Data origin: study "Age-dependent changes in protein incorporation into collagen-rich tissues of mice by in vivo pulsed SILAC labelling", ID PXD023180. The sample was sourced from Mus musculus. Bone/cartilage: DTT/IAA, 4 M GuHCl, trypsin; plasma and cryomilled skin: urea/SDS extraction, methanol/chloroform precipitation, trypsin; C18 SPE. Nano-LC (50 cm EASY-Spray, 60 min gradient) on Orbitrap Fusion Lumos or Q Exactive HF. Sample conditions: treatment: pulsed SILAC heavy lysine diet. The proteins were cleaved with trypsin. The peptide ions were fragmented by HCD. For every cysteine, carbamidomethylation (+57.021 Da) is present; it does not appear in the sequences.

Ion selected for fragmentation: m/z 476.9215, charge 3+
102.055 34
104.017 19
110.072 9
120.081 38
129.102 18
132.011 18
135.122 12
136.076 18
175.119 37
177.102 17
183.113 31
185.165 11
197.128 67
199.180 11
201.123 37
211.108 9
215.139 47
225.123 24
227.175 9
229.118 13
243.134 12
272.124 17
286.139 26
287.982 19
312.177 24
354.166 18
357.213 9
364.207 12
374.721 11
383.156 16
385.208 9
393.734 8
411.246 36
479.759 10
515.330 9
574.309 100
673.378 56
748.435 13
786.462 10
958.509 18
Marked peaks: 102.06 [a1], 110.07 [imm. H], 136.08 [imm. Y], 175.12 [y1], 201.12 [internal EV-CO], 211.11 [internal EV-H2O], 215.14 [a2], 225.12 [b2-H2O], 229.12 [internal EV], 243.13 [b2], 272.12 [internal VGD], 286.14 [internal EVG], 312.18 [y2], 354.17 [b3-H2O], 385.21 [internal VGDI], 393.73 [y6++], 411.25 [y3], 479.76 [y8++], 574.31 [y4], 673.38 [y5], 786.46 [y6], 958.51 [y8]
Suggested sequence: ELEVGDIVYVHR
Posterior probability: 99%
Mods: none
Error: +1.3 ppm
Share of listed intensity explained: 63%
Bonds covered: 8 of 11
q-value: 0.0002
Organism: Mus musculus
Precursor neutral mass: 1427.743 Da
Order taken from the database: E1-L2, E3-V4, G5-D6